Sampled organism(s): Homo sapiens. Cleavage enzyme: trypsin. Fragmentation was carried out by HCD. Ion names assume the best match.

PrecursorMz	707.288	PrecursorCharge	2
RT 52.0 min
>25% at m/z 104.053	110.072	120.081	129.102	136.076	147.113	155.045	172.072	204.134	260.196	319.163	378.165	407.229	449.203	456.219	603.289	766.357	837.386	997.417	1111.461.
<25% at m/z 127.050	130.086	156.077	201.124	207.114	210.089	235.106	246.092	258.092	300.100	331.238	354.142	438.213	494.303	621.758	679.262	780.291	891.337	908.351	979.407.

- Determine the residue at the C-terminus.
  It is lysine (K).

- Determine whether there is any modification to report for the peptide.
  Yes. On the peptide: carbamidomethylation on C5 and deamidation on N10.

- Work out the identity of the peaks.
  y1 +K	147.113
y2 +G	204.134
y3 +N(deam)	319.163
y4 +H	456.219
y5 +F	603.289
y6 +Y	766.357
y7 +A	837.386
y8 +C(cam)	997.417
y9 +N	1111.461
y10 2+ +M	621.758
b2 +GN	172.072
y1-H2O	129.102
y1-NH3	130.086
y4-H2O	438.213
b2-NH3	155.045
internal AY-CO	207.114
internal AY	235.106
internal NM	246.092
immonium M	104.053
immonium H	110.072
immonium F	120.081
immonium Y	136.076

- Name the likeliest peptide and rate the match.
  GNMNC(cam)AYFHN(deam)GK - 99%